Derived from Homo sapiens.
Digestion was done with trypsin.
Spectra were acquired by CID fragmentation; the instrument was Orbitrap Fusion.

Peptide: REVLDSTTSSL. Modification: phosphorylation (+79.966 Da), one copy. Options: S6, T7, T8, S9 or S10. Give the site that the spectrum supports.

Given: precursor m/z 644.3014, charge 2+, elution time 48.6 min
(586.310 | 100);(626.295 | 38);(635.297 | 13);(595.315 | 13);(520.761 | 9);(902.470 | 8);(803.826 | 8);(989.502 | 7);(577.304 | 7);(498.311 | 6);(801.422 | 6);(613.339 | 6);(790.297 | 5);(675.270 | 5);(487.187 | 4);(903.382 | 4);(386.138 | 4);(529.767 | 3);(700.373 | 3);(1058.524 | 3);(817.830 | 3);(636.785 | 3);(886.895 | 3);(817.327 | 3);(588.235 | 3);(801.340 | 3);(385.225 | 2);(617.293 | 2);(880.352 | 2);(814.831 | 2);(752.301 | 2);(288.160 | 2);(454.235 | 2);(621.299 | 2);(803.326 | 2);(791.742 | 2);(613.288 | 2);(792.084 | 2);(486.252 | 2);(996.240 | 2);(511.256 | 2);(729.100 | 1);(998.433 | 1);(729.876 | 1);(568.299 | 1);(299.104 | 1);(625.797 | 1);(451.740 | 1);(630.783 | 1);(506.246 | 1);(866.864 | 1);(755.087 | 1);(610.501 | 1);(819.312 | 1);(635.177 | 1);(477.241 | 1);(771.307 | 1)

On the basis of y2+ at 299.104 and b9+ at 989.502, the site that fits is S10, not S9. The site that agrees with y3+ at 386.138, b8+ at 902.470 and b9+ at 989.502 is S10 and not T8. Take b7+ at 801.422, b8+ at 902.470 and b9+ at 989.502: this evidence fits S10 and not T7. The site is S10: REVLDSTTSS(ph)L.

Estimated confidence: 0.95
Could also be: REVLDSTTS(ph)SL (confidence 0.05)
Assignments, assuming the first:
m/z 288.16: y3-H3PO4+
m/z 299.10: y2+
m/z 385.23: b3+
m/z 386.14: y3+
m/z 451.74: b8++
m/z 486.25: b9-H2O++
m/z 487.19: y4+
m/z 498.31: b4+
m/z 529.77: b10-H3PO4++
m/z 588.24: y5+
m/z 595.32: p-H3PO4++
m/z 613.34: b5+
m/z 635.30: p-H2O++
m/z 675.27: y6+
m/z 700.37: b6+
m/z 790.30: y7+
m/z 801.42: b7+
m/z 902.47: b8+
m/z 903.38: y8+
m/z 989.50: b9+
m/z 1058.52: b10-H3PO4+